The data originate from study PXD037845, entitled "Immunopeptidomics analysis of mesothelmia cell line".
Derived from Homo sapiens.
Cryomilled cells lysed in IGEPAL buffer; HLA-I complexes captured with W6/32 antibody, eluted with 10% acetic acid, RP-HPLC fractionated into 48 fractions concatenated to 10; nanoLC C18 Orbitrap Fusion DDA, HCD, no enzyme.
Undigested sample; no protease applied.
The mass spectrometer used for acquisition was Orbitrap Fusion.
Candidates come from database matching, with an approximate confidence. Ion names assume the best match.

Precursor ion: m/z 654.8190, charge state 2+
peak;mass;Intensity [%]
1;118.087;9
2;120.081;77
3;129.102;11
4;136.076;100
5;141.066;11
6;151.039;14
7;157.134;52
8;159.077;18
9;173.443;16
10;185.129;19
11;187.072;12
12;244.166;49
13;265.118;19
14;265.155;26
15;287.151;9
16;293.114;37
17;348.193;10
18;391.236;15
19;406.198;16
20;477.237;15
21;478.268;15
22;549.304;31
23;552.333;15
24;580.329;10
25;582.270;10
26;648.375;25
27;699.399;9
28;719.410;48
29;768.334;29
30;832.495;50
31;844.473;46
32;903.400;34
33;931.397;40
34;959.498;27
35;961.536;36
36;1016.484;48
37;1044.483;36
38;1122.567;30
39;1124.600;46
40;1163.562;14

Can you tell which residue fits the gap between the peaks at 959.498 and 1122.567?
A difference of 163.069 is observed; it matches tyrosine (Y), residue mass 163.063.

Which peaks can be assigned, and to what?
ion	m/z
y1	118.087
y2	265.155
y6	844.473
y7	959.498
y8	1122.567
b2	187.072
b6	768.334
b7	931.397
b8	1044.483
a2	159.077
a7	903.400
a8	1016.484
int(FRYI)	580.329
int(YDFR)	582.270
Imm-F	120.081
Imm-Y	136.076

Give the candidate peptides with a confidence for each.
GEYDFRYIFV
P(correct): 99%
Apparently also in the isolation window: AIYELAVASFPK [z=2] - b2 185.129, y2 244.166, b3 348.193, y3 391.236, b4 477.237, y4 478.268, y5 549.304, y6 648.375, y7 719.410, y8 832.495, y9 961.536, y10 1124.600